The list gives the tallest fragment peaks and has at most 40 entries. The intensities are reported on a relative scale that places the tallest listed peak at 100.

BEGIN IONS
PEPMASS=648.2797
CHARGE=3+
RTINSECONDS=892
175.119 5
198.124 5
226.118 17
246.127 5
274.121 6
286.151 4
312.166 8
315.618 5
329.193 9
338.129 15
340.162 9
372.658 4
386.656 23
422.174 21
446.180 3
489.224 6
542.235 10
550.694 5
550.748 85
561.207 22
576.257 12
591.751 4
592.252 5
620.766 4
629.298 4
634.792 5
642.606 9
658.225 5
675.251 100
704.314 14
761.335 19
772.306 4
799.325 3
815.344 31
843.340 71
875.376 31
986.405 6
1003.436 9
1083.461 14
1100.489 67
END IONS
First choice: REC[Carbamidomethyl]DNPAPQNGGASC[Carbamidomethyl]PGR (high)
PTMs: carbamidomethylation on C3 and carbamidomethylation on C15 | Formula: C74H119N29O29S2 | Calculated mass: 1941.8170 Da | Mass error: +0.1 ppm | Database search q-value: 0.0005 | Neutral mass: 1941.817 Da
Interpreted peaks: b5 675.251; y11²⁺ 550.748; b7 843.340; y11 1100.489; a7 815.344; y9 875.376; b6²⁺ 386.656; b4 561.207; b7²⁺ 422.174; y8 761.335; internal PQ 226.118; b5²⁺ 338.129; y11-NH3 1083.461; y7 704.314; y5 576.257; y11-NH3²⁺ 542.235; y3 329.193; internal PQN 340.162; precursor-NH3³⁺ 642.606; y10 1003.436; y3-NH3 312.166; y10-NH3 986.405; y4 489.224; internal PQ-CO 198.124; b5-NH3 658.225; y1 175.119; y13²⁺ 634.792; b10²⁺ isotope 592.252; b2 286.151; b6 772.306; b10²⁺ 591.751; y8-NH3²⁺ 372.658; b3 446.180

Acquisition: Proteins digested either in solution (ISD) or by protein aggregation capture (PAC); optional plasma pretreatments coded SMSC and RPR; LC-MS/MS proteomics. Sample details: material: plasma. The proteins underwent trypsin digestion. Fragmentation | HCD.